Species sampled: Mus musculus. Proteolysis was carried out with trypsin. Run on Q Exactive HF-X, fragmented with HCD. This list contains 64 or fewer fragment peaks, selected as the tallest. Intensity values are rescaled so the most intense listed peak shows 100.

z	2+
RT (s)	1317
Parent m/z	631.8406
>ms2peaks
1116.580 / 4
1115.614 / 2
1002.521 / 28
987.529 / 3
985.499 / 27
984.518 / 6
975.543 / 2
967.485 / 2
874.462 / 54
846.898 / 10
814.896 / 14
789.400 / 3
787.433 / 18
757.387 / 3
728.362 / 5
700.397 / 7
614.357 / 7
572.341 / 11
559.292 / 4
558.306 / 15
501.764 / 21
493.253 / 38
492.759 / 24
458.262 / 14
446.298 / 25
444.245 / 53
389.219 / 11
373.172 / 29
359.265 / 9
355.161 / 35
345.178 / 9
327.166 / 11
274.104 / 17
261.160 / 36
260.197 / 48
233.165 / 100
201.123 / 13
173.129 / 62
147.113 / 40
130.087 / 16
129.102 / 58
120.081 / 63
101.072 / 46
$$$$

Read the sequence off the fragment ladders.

Precursor m/z 631.8406, charge 2+, neutral mass 1261.667 Da.

y ladder as read from the C-terminus, with water plus a proton (19.018) as the base:
y1 147.113: +128.095 = K
y ion 444.245: +297.132 = an unread stretch
y ion 572.341: +128.096 = K
y ion 700.397: +128.056 = Q
y ion 787.433: +87.036 = S
y ion 874.462: +87.029 = S
y ion 1002.521: +128.059 = Q
y ion 1115.614: +113.093 = L/I
Whole peptide (MH+) minus the last y ion: 147.06 = F

In the b series, reading runs from the N-terminus and begins at a proton (1.007):
b2 261.160: +260.153 = a mass that would fit F + L/I
b3 389.219: +128.059 = Q
b ion 987.529: +598.310 = an unread stretch
b ion 1116.580: +129.051 = E
End of the b ladder to MH+ - H2O: 128.08 = K

Given the precursor mass, the b ion at 987.529 and the y ion at 444.245 break bonds that are 168.09 apart: a mass that would fit A + P

Sequence with mass gaps: FLQSSQK[168.09]EK. Read L as L or I.

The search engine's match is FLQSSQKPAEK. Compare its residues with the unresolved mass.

168.09 = PA (calculated 168.090)
Peptide mass: 1261.667 Da (calculated).

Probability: 99%
Fragment matches: y1 = 147.113; y4 = 444.245; y5 = 572.341; y6 = 700.397; y7 = 787.433; y8 = 874.462; y9 = 1002.521; y9++ = 501.764; y10 = 1115.614; y10++ = 558.306; b2 = 261.160; b3 = 389.219; b9 = 987.529; b10 = 1116.580; y1-H2O = 129.102; y1-NH3 = 130.087; y9-H2O = 984.518; y9-NH3 = 985.499; y9-H2O++ = 492.759; y9-NH3++ = 493.253; a2 = 233.165; Imm-Q = 101.072; Imm-F = 120.081